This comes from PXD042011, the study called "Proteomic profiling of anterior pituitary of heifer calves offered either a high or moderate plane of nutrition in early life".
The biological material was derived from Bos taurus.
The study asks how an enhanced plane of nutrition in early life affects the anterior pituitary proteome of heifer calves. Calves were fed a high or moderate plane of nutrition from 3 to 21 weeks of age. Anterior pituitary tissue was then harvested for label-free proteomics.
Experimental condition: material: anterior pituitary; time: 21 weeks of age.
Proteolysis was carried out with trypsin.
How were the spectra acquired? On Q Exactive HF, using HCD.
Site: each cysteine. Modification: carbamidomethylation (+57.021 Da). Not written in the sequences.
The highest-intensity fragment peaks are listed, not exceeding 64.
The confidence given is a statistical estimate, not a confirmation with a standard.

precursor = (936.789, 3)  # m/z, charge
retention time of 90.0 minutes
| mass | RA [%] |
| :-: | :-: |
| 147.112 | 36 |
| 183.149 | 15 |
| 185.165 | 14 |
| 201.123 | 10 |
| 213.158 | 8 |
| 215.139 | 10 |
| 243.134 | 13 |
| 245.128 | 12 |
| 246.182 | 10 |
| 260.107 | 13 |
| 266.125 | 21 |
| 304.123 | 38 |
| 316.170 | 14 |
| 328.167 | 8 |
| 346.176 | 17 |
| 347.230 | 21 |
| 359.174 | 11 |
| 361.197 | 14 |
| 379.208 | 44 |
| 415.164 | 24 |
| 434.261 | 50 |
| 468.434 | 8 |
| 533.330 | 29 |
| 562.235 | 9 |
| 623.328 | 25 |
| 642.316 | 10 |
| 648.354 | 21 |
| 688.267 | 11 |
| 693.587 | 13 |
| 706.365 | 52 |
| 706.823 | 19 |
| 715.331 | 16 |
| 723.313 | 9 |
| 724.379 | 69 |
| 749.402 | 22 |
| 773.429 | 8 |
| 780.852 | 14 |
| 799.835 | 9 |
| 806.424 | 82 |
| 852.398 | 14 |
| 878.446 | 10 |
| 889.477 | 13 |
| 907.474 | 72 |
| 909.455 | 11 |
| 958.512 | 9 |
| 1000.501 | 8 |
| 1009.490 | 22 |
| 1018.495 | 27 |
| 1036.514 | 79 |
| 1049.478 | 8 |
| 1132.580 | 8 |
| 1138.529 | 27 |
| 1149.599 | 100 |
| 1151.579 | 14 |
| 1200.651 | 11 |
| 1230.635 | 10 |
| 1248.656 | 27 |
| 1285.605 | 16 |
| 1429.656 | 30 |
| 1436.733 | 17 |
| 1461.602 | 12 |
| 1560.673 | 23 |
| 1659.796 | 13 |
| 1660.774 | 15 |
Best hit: HQLPFTPGMEFSGMVLETGTDVSTVK - 0.99
Theoretical neutral mass: 2807.3510 Da
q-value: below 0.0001
Measured neutral mass: 2807.345 Da
Stretches of unproven order: H1-Q2, P4-F5, P7-G8
Fragment assignments: 147.11 [y1] | 185.17 [internal-VL-CO] | 201.12 [internal-TV] | 213.16 [internal-VL] | 215.14 [internal-LE-CO] | 243.13 [internal-LE] | 245.13 [internal-PF] | 246.18 [y2] | 266.13 [b2] | 316.17 [y6-NH3^2+] | 328.17 [internal-PFT-H2O] | 346.18 [internal-PFT] | 347.23 [y3] | 361.20 [b3-H2O] | 379.21 [b3] | 415.16 [internal-PGME] | 434.26 [y4] | 533.33 [y5] | 562.24 [internal-PGMEF] | 623.33 [b5] | 648.35 [y6] | 706.37 [b6-H2O] | 706.82 [b13-NH3^2+] | 715.33 [b13^2+] | 724.38 [b6] | 749.40 [y7] | 780.85 [b14^2+] | 806.42 [y8] | 878.45 [b8] | 907.47 [y9] | 1009.49 [b9] | 1018.50 [y10-H2O] | 1036.51 [y10] | 1132.58 [y11-NH3] | 1138.53 [b10] | 1149.60 [y11] | 1248.66 [y12] | 1285.61 [b11] | 1429.66 [b13] | 1436.73 [y14]